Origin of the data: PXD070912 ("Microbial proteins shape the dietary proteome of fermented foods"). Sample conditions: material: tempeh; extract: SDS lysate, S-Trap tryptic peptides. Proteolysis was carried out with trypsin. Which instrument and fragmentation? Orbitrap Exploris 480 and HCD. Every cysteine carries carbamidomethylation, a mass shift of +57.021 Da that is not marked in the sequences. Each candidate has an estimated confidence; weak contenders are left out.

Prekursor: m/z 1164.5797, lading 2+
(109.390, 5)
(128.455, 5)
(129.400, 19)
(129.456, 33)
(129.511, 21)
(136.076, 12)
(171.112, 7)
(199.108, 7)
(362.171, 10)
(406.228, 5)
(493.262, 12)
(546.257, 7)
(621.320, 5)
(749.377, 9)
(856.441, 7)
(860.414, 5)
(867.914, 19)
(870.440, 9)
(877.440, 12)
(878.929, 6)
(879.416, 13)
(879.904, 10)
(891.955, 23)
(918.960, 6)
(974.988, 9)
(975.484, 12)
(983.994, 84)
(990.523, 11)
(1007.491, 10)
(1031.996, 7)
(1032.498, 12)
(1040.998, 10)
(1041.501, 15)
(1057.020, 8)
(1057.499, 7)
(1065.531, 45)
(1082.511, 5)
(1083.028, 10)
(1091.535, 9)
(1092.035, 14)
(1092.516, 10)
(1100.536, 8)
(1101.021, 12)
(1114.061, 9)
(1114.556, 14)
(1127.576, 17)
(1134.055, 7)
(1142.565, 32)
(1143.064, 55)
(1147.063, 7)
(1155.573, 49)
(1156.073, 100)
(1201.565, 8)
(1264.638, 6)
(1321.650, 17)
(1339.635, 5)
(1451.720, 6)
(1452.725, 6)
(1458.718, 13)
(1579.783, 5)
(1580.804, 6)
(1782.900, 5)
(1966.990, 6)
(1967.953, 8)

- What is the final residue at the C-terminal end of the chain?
  The residue is lysine (K).

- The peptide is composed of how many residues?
  21 residues in total.

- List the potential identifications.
  TPYPSPNIHGHHLQQQSSATK
Match probability: 0.99

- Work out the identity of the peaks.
  y4: 406.228
y5 +S: 493.262
y6 +Q: 621.320
y7 +Q: 749.377
y8 +Q: 877.440
y9 +L: 990.523
y10 +H: 1127.576
y11 +H: 1264.638
y12 +G: 1321.650
y13 +H: 1458.718
y16 +PNI: 1782.900
y16++: 891.955
y18 +PS: 1966.990
y18++: 983.994
y19++ +Y: 1065.531
y20++ +P: 1114.061
b2 +TP: 199.108
b3 +Y: 362.171
b5 +PS: 546.257
b8 +PNI: 870.440
b9 +H: 1007.491
b11 +GH: 1201.565
b13 +HL: 1451.720
b14 +Q: 1579.783
b19++: 1040.998
b20++ +T: 1091.535
y8-NH3: 860.414
y18-H2O++: 974.988
y18-NH3++: 975.484
y19-NH3++: 1057.020
b19-H2O++: 1031.996
b19-NH3++: 1032.498
b20-H2O++: 1082.511
b20-NH3++: 1083.028
a2: 171.112
prec-H2O++: 1155.573
prec-NH3++: 1156.073
Imm-Y: 136.076
b19++ 13C: 1041.501
b20++ 13C: 1092.035
y20++ 13C: 1114.556
b13 13C: 1452.725

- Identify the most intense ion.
  The peak at m/z 1156.073 comes from prec-NH3++, that is, the whole peptide after loss of ammonia.